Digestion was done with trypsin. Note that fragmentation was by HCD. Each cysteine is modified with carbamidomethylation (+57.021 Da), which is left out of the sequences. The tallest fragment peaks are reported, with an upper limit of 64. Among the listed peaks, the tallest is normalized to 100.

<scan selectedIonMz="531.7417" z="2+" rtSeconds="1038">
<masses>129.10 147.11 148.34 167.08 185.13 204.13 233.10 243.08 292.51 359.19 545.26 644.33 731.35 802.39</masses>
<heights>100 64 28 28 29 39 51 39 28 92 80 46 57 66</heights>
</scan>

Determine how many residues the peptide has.
Its length is 10 residues.

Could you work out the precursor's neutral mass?
The expression (m/z − 1.00728) × 2 evaluates to 1061.469 Da.

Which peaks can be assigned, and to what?
147.11 (y1); 359.19 (y3); 545.26 (y5); 644.33 (y6); 731.35 (y7); 802.39 (y8); 129.10 (y1-H2O); 243.08 (b2-H2O); 233.10 (a2)

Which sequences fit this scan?
  EMASVGEPDK 99%

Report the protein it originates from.
[F-actin]-monooxygenase MICAL3 (MICAL3, Q7RTP6, Homo sapiens), residues 600 to 609; it is shared, with other genes numbering 1.

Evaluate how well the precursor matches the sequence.
Error in ppm: -1.0 (calculated m/z 531.7422).

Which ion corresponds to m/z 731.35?
At m/z 731.35 the ion is y7, which denotes the last 7 residues (SVGEPDK), charge 1+.